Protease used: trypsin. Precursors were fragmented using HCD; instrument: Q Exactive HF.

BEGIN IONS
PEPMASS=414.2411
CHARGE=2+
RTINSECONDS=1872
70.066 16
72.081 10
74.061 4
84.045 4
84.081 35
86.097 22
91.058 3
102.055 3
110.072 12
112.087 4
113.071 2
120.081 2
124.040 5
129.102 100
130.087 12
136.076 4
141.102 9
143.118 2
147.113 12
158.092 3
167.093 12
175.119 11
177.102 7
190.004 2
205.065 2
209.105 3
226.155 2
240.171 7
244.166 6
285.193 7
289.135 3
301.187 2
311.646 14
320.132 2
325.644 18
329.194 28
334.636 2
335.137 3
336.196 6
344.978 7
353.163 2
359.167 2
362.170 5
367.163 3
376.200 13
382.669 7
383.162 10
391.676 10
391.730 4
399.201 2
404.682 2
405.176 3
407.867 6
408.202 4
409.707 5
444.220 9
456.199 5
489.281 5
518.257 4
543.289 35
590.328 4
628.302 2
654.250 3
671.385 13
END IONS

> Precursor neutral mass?
The calculation (m/z − 1.00728) × 2 returns 826.468 Da.

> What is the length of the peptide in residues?
The peptide is 7 residues long.

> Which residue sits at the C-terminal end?
Arginine [R].

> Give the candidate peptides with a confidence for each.
[Carbamidomethyl]-VKVDGPR [high]

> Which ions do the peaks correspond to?
70.07 (Imm-P), 72.08 (Imm-V), 84.08 (Imm-K-NH3), 112.09 (Imm-R-NH3), 129.10 (a1), 158.09 (y1-NH3), 175.12 (y1), 285.19 (b2), 329.19 (y3), 336.20 (y6++), 444.22 (y4), 543.29 (y5), 671.39 (y6)

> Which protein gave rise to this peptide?
Serine/arginine-rich splicing factor 1 (SRSF1, Q07955), residues 192 to 198.